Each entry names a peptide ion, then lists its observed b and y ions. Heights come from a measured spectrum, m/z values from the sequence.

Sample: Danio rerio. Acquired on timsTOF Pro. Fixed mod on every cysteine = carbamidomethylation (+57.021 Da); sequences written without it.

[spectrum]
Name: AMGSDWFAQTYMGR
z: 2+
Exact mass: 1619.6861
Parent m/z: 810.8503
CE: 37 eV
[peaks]
795.313 100.0% [b7]
826.388 63.1% [y7]
755.350 61.0% [y6]
866.350 48.4% [b8]
347.138 47.4% [b4]
462.165 38.9% [b5]
648.245 38.9% [b6]
973.456 34.7% [y8]
1159.535 28.4% [y9]
627.292 26.3% [y5]
1361.594 21.1% [y11]
526.244 10.5% [y4]

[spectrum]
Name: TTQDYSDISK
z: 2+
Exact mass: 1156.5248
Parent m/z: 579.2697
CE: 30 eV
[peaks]
811.310 100.0% [b7]
462.256 98.6% [y4]
347.229 91.8% [y3]
827.378 84.9% [y7]
609.251 79.4% [b5]
712.351 78.1% [y6]
1056.484 69.9% [y9]
549.288 58.9% [y5]
955.437 34.3% [y8]
331.161 15.1% [b3]
696.284 12.3% [b6]

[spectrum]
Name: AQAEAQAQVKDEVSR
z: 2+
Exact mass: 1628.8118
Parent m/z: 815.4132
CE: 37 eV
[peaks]
670.315 100.0% [b7]
832.452 80.9% [y7]
605.289 73.0% [y5]
400.183 58.4% [b4]
262.151 50.6% [y2]
1159.607 50.6% [y10]
271.140 49.4% [b3]
471.220 42.7% [b5]
798.374 42.7% [b8]
599.278 40.5% [b6]
733.384 39.3% [y6]
960.511 37.1% [y8]
1031.548 36.0% [y9]
1230.644 25.9% [y11]
897.442 23.6% [b9]
1140.564 23.6% [b11]
490.262 12.4% [y4]
1430.723 12.4% [y13]
200.103 10.1% [b2]
1269.607 10.1% [b12]

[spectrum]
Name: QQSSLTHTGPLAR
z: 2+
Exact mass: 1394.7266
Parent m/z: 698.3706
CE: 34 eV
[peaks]
614.362 100.0% [y6]
751.421 71.7% [y7]
513.314 60.5% [y5]
257.124 27.2% [b2]
344.156 27.2% [b3]
456.293 27.2% [y4]
782.379 26.1% [b7]
359.240 23.9% [y3]
431.188 22.8% [b4]
852.469 21.7% [y8]
940.448 16.1% [b9]
645.320 15.0% [b6]
1052.585 14.4% [y10]
883.427 13.9% [b8]
965.553 8.9% [y9]
1139.617 5.0% [y11]

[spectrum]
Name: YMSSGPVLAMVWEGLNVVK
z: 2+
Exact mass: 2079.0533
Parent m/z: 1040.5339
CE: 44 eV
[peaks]
382.143 100.0% [b3]
469.175 95.8% [b4]
722.318 91.6% [b7]
526.197 84.5% [b5]
1245.666 77.4% [y11]
944.520 71.8% [y8]
758.441 69.0% [y7]
1322.627 66.2% [b12]
629.398 64.8% [y6]
1136.548 64.8% [b11]
345.250 57.8% [y3]
1043.588 56.3% [y9]
835.402 52.1% [b8]
1174.629 50.7% [y10]
1554.871 49.3% [y14]
246.181 39.4% [y2]
906.439 35.2% [b9]
1037.479 35.2% [b10]
459.293 16.9% [y4]
623.249 14.1% [b6]
1358.750 14.1% [y12]
295.111 12.7% [b2]
572.377 12.7% [y5]

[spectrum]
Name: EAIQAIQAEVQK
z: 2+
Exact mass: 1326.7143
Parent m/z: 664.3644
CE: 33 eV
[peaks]
815.462 100.0% [y7]
702.378 95.4% [y6]
574.320 84.3% [y5]
513.267 69.4% [b5]
1014.558 62.9% [y9]
503.282 55.6% [y4]
374.240 49.1% [y3]
442.230 49.1% [b4]
754.409 49.1% [b7]
886.499 49.1% [y8]
201.087 32.4% [b2]
275.171 24.1% [y2]
314.171 22.2% [b3]
1127.642 19.4% [y10]
825.446 10.2% [b8]
626.351 9.3% [b6]
954.489 9.3% [b9]

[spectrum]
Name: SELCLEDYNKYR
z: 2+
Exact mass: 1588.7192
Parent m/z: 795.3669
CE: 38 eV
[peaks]
466.277 100.0% [y3]
330.166 85.9% [b3]
338.182 84.7% [y2]
490.197 71.8% [b4]
1373.652 58.8% [y10]
603.281 48.2% [b5]
217.082 45.9% [b2]
1260.568 45.9% [y9]
743.383 44.7% [y5]
858.410 28.2% [y6]
580.320 27.1% [y4]
987.453 27.1% [y7]
1100.537 23.5% [y8]
732.323 10.6% [b6]
847.350 10.6% [b7]

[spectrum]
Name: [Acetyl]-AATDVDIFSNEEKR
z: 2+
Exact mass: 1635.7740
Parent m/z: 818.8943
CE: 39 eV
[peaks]
303.214 100.0% [y2]
401.167 93.6% [b4]
500.235 76.6% [b5]
432.257 50.8% [y3]
1137.553 47.6% [y9]
561.299 43.6% [y4]
286.140 40.3% [b3]
762.374 33.9% [y6]
615.262 29.8% [b6]
675.342 25.0% [y5]
909.442 24.2% [y7]
1351.649 19.4% [y11]
1236.622 17.7% [y10]
1022.527 11.3% [y8]
728.346 7.3% [b7]
875.415 7.3% [b8]

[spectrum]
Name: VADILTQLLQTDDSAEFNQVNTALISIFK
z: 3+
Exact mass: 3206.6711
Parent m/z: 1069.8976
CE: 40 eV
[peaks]
1006.593 100.0% [y9]
741.414 90.0% [b7]
1298.169 80.0% [y23++]
1057.026 76.6% [y19++]
613.356 68.3% [b6]
286.140 66.7% [b3]
617.364 65.0% [y11++]
812.441 60.0% [y14++]
607.381 55.0% [y5]
494.297 48.3% [y4]
674.385 45.0% [y12++]
1095.641 41.7% [b10]
1105.662 40.0% [y10]
399.224 33.3% [b4]
854.498 33.3% [b8]
720.465 31.7% [y6]
791.503 31.7% [y7]
294.181 18.3% [y2]
891.475 18.3% [y16++]
747.919 15.0% [y13++]

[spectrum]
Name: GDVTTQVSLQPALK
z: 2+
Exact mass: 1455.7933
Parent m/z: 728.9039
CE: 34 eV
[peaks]
428.287 100.0% [y4]
260.197 39.9% [y2]
756.461 37.8% [y7]
373.172 36.4% [b4]
272.124 28.0% [b3]
602.278 21.7% [b6]
701.346 18.9% [b7]
788.378 18.2% [b8]
1084.636 18.2% [y10]
474.219 17.5% [b5]
983.588 15.4% [y9]
855.530 14.7% [y8]
331.234 14.0% [y3]
669.429 14.0% [y6]
901.463 13.3% [b9]
1185.684 12.6% [y11]
556.345 7.0% [y5]
1029.521 7.0% [b10]

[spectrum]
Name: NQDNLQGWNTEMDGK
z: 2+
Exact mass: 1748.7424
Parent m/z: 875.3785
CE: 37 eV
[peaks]
243.109 100.0% [b2]
319.161 68.8% [y3]
450.202 67.2% [y4]
1037.436 67.2% [y9]
579.244 65.6% [y5]
358.136 62.5% [b3]
794.335 62.5% [y7]
585.263 60.9% [b5]
770.343 59.4% [b7]
1165.494 51.6% [y10]
713.321 45.3% [b6]
1392.621 35.9% [y12]
472.179 31.2% [b4]
680.292 15.6% [y6]

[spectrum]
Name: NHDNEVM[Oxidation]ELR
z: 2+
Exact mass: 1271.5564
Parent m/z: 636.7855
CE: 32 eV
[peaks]
367.136 100.0% [b3]
252.109 93.4% [b2]
288.203 61.9% [y2]
663.349 50.0% [y5]
1021.462 48.7% [y8]
417.246 44.7% [y3]
610.222 44.7% [b5]
985.368 44.7% [b8]
481.179 40.8% [b4]
792.392 39.5% [y6]
906.435 31.6% [y7]
564.281 29.0% [y4]
709.290 25.0% [b6]
1098.452 14.5% [b9]
856.325 13.2% [b7]

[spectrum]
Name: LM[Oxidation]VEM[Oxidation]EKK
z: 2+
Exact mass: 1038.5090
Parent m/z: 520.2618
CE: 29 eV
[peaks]
636.273 100.0% [b5]
779.397 58.4% [y6]
275.208 56.2% [y2]
360.195 38.2% [b3]
551.286 32.6% [y4]
404.250 28.1% [y3]
926.432 22.5% [y7]
765.316 12.4% [b6]
680.328 10.1% [y5]

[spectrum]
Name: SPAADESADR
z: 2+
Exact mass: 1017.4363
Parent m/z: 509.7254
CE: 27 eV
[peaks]
763.322 100.0% [y7]
834.359 84.6% [y8]
577.258 76.0% [y5]
692.285 54.9% [y6]
185.092 33.9% [b2]
448.215 30.5% [y4]
571.236 28.8% [b6]
256.129 24.9% [b3]
290.146 21.0% [y2]
844.332 18.9% [b9]
327.166 14.2% [b4]
442.193 11.2% [b5]
931.412 10.3% [y9]
361.183 7.3% [y3]